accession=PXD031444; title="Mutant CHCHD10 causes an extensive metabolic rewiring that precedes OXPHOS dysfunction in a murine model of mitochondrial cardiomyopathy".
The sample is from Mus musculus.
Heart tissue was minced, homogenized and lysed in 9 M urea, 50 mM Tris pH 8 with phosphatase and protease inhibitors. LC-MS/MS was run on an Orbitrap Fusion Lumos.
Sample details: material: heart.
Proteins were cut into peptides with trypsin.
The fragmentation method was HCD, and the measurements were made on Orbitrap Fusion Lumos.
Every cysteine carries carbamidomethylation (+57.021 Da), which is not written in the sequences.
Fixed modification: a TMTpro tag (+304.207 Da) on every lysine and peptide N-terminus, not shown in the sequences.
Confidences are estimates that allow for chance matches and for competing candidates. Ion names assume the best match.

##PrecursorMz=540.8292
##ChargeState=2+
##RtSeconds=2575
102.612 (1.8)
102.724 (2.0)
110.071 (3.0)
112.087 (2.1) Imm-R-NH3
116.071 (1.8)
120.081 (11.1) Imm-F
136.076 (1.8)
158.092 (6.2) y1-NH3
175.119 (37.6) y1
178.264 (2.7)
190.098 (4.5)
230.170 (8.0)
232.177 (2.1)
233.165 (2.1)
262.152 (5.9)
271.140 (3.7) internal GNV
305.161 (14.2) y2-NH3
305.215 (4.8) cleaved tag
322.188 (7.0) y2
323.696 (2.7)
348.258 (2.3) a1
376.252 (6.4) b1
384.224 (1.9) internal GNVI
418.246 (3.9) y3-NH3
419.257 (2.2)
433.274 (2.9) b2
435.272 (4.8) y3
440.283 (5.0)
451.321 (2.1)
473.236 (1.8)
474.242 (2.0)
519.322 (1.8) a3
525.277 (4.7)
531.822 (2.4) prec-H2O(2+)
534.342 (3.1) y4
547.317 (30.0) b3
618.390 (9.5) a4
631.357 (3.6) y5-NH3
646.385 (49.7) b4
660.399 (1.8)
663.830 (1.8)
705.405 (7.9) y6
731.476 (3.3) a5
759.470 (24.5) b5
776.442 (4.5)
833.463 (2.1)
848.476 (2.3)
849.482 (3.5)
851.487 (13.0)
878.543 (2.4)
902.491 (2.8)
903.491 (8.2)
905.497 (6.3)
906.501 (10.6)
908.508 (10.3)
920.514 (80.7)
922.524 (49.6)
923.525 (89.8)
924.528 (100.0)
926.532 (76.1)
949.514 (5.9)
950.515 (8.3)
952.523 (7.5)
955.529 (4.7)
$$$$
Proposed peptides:
  AGNVIFR: confident
Molecular formula: C43[13C]7H82N12[15N]2O12
Calculated monoisotopic mass: 1079.6412 Da
Error: +2.4 ppm
Explained intensity: 31%
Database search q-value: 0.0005
Protein: Succinyl-CoA:3-ketoacid coenzyme A transferase 1, mitochondrial (Oxct1, Q9D0K2)